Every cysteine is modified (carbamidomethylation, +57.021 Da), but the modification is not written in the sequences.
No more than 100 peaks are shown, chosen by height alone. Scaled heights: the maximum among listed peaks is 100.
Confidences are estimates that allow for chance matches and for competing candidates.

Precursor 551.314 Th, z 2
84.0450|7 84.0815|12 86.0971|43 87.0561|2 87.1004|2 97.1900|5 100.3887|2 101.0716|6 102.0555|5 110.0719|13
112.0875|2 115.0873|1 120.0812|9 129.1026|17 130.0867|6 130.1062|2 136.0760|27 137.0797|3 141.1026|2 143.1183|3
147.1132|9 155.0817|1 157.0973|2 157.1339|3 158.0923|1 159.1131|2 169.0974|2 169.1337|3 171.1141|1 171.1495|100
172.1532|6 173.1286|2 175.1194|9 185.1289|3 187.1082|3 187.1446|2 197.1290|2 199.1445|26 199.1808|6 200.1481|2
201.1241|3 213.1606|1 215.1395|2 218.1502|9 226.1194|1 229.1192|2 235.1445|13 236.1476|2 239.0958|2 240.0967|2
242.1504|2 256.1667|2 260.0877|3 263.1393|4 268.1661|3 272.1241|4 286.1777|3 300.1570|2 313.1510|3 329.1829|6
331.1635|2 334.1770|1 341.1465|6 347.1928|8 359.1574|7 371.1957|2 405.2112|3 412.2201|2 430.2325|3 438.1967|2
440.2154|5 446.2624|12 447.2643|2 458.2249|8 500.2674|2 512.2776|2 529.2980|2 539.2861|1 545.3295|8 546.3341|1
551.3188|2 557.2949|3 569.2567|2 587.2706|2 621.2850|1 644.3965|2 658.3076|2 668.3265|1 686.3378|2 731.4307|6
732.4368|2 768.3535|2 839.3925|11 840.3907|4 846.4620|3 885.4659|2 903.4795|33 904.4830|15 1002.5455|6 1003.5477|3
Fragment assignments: 147.1132 y1 | 218.1502 y2 | 347.1928 y3 | 446.2624 y4 | 545.3295 y5 | 644.3965 y6 | 731.4307 y7 | 846.4620 y8 | 903.4795 y9 | 1002.5455 y10 | 199.1445 b2 | 256.1667 b3 | 371.1957 b4 | 458.2249 b5 | 557.2949 b6 | 129.1026 y1-H2O | 130.0867 y1-NH3 | 201.1241 y2-NH3 | 329.1829 y3-H2O | 885.4659 y9-H2O | 440.2154 b5-H2O | 539.2861 b6-H2O | 171.1495 a2 | 430.2325 a5 | 529.2980 a6 | 157.0973 int(VG) | 159.1131 int(SV-CO) | 169.0974 int(SV-H2O) | 187.1082 int(SV) | 229.1192 int(VE) | 260.0877 int(GDS) | 268.1661 int(SVV-H2O) | 272.1241 int(VGD) | 286.1777 int(SVV) | 300.1570 int(VEA) | 359.1574 int(VGDS) | 84.0450 imm. E-H2O | 84.0815 imm. K-NH3 | 102.0555 imm. E | 130.1062 y1-H2O isotope | 172.1532 a2 isotope | 200.1481 b2 isotope | 447.2643 y4 isotope | 546.3341 y5 isotope | 732.4368 y7 isotope | 904.4830 y9 isotope | 1003.5477 y10 isotope
Candidate sequences:
#1 VVGDSVVVEAK [very strong, 99%]
Modifications: none; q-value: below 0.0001; Protein match: Heat shock protein 20.5 (Q0ZLZ4); Position in protein: 90-100; Order taken from the database: none

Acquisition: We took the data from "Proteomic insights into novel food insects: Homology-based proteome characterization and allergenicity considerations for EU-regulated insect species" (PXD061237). Sample details: material: dried whole insect powder. The protein sample was treated with trypsin for digestion. Instrument = Q Exactive HF.